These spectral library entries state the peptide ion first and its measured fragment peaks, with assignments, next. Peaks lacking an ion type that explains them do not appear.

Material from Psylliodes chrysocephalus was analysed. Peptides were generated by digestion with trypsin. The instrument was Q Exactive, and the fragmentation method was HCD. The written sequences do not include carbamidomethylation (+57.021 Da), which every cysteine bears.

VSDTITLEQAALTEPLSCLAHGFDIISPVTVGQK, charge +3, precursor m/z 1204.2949
286.104	11	SDT-18 internal
304.113	14	SDT internal
332.193	45	y(3)
385.170	32	b(4)-18
403.182	35	b(4)
417.198	19	SDTI internal
431.264	18	y(4)
488.273	20	a(5)
498.255	28	b(5)-18
516.266	23	b(5)
532.309	34	y(5)
599.302	34	b(6)-18
617.314	21	b(6)
712.387	25	b(7)-18
728.437	44	y(7)
730.398	18	b(7)
815.463	57	y(8)
841.432	17	b(8)-18
859.441	14	b(8)
928.549	18	y(9)
964.999	13	y(18)^2+
987.504	11	b(9)
1040.527	12	b(10)-18
1041.644	22	y(10)
1058.541	23	b(10)
1070.067	100	y(20)^2+
1125.585	20	y(21)-18^2+
1129.573	16	b(11)
1134.591	37	y(21)^2+
1156.647	12	y(11)
1185.119	95	y(22)^2+
1241.658	71	y(23)^2+
1277.162	98	y(24)^2+
1303.718	12	y(12)
1312.679	72	y(25)^2+
1360.745	41	y(13)
1367.705	11	y(26)-18^2+
1368.199	41	y(26)-17^2+
1376.708	43	y(26)^2+
1432.721	21	y(27)-17^2+
1441.231	74	y(27)^2+
1497.781	58	y(14)
1539.778	12	y(29)-17^2+
1548.295	63	y(29)^2+
1568.849	21	y(15)
2139.123	22	y(20)
Confidence: near certain, 99%

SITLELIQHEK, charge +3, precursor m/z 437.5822
101.071	4	immonium Q
102.055	4	immonium E
110.071	4	immonium H
129.102	17	y(1)-18
130.086	11	y(1)-17
147.113	17	y(1)
173.128	100	a(2)
183.113	15	b(2)-18
201.123	20	b(2)
258.144	4	y(2)-18
344.181	8	TLE internal
413.211	8	y(3)
439.741	7	y(7)-18^2+
448.745	4	y(7)^2+
505.290	5	y(8)^2+
524.245	5	y(4)-17
541.275	8	y(4)
555.809	7	y(9)^2+
654.357	9	y(5)
767.440	10	y(6)
896.483	18	y(7)
Confidence: near certain, 99%

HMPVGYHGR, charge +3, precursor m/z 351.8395
104.053	45	immonium M
110.072	100	immonium H
136.076	50	immonium Y
169.134	37	PV-28 internal
175.119	20	y(1)
185.103	59	y(3)^2+
197.128	25	PV internal
232.139	29	y(2)
241.110	8	a(2)
266.633	7	y(4)^2+
269.106	56	b(2)
295.145	8	y(5)^2+
369.200	40	y(3)
393.204	31	y(7)^2+
522.246	8	b(5)
589.284	58	y(5)
688.347	12	y(6)
Confidence: near certain, 99%